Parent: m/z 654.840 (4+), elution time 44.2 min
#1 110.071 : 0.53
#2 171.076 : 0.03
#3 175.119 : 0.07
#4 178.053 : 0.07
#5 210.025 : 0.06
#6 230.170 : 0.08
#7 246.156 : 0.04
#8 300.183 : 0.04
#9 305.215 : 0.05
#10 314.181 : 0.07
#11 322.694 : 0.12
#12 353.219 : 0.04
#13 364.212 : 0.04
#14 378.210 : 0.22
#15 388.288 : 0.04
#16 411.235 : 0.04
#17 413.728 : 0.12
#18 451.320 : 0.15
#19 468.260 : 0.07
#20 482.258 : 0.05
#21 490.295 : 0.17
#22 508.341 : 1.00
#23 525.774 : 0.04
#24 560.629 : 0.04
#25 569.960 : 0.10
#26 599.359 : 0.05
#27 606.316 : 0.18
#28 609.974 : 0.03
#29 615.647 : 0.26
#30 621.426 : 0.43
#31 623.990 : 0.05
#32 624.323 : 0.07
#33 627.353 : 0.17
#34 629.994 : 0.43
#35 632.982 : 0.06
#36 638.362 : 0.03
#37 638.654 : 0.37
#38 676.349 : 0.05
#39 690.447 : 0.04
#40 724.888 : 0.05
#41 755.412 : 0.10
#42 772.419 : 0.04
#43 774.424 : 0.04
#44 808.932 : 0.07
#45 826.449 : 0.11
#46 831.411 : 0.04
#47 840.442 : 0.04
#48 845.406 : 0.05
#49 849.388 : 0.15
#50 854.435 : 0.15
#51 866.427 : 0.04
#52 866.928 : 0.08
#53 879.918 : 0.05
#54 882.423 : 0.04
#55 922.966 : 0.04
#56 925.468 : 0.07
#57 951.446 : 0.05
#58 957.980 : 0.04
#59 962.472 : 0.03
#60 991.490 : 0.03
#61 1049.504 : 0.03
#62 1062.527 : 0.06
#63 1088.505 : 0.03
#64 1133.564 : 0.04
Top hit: [+304.2071]-GQHQAHSLERVC[+57.0215]HC[+47.9847]LGK[+304.2071] - 90%
Mods: a TMTpro tag on the N-terminus, carbamidomethylation on C12, trioxidation on C14 and a TMTpro tag on K17; Elemental formula: C96[13C]14H180N32[15N]4O33S2; Bonds covered: 13 of 16; Protein match: Myelin proteolipid protein (Plp1, P60202); Taxon: Mus musculus; Precursor neutral mass: 2615.331 Da; Residues the ladder does not order: G1-Q2, L8-R10
What each peak is: 451.320 -> y1 | 508.341 -> y2 | 621.426 -> y3 | 772.419 -> y4 | 490.295 -> b2 | 627.353 -> b3 | 314.181 -> b3++ | 755.412 -> b4 | 378.210 -> b4++ | 826.449 -> b5 | 413.728 -> b5++ | 482.258 -> b6++ | 525.774 -> b7++ | 724.888 -> b10++ | 774.424 -> b11++ | 854.435 -> b12++ | 569.960 -> b12+++ | 922.966 -> b13++ | 615.647 -> b13+++ | 599.359 -> a3 | 110.071 -> imm. H | 305.215 -> whole tag

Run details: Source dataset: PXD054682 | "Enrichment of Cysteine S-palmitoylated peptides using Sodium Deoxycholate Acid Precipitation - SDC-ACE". The study's record names Acyrthosiphon pisum and Mus musculus. Recorded for this sample: material: tissue membrane protein fraction (pooled TMT mix of six tissues); tmt channels: kidney, heart, brain, liver, brown adipose tissue, white adipose tissue (2 replicates each), tissue mixture; extract: SDC-ACE enriched de-palmitoylated peptides; method: TMTpro labelling, high pH RP fractionation, Orbitrap Exploris 480, HCD; fraction: high pH fraction 04. Digestion of the proteins employed trypsin. Fragmentation technique: HCD.